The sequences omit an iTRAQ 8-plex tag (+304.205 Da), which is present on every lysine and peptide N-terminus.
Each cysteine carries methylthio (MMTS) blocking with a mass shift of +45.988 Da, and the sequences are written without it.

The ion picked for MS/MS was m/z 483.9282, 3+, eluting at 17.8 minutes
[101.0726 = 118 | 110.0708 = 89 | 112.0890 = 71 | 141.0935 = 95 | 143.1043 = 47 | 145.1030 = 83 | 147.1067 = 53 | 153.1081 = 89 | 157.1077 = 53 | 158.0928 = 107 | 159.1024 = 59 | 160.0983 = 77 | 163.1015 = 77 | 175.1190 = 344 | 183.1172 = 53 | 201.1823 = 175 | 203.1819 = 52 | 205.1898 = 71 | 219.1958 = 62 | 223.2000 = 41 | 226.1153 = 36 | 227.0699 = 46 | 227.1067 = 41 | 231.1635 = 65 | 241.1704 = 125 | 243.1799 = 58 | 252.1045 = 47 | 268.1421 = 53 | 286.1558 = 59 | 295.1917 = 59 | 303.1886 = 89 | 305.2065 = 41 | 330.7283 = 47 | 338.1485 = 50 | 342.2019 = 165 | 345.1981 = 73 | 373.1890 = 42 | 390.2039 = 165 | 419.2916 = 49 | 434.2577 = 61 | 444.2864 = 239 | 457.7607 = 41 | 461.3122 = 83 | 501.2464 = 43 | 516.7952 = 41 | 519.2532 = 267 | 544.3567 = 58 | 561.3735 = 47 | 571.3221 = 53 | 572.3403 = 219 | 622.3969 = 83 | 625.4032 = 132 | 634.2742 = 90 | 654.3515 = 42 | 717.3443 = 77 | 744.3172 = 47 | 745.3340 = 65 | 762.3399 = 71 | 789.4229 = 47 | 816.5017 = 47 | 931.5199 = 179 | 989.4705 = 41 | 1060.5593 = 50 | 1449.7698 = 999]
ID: RQVQDESQR (near certain, 99%)
Modifications: only the fixed ones
Error: -0.7 ppm
Share of listed intensity explained: 52%
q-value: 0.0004
Protein match: Plectin (PLEC, Q15149)
Residues: 1638-1646
Taxon: Homo sapiens
Matched peaks: 175.1190 = y1, 390.2039 = y3, 519.2532 = y4, 634.2742 = y5, 762.3399 = y6, 989.4705 = y8, 461.3122 = b1, 231.1635 = b1++, 295.1917 = b2++, 816.5017 = b4, 931.5199 = b5, 1060.5593 = b6, 157.1077 = y1-H2O, 158.0928 = y1-NH3, 286.1558 = y2-NH3, 373.1890 = y3-NH3, 501.2464 = y4-H2O, 744.3172 = y6-H2O, 572.3403 = b2-NH3, 457.7607 = b5-NH3++, 561.3735 = a2, 1449.7698 = precursor, 101.0726 = imm(Q)

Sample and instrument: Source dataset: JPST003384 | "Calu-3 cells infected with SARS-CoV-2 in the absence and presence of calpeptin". The sample analysed here came from Homo sapiens. The sample: strain: Calu-3; material: cells. The peptides come from proteins digested with trypsin. Instrument for these spectra: TripleTOF 5600.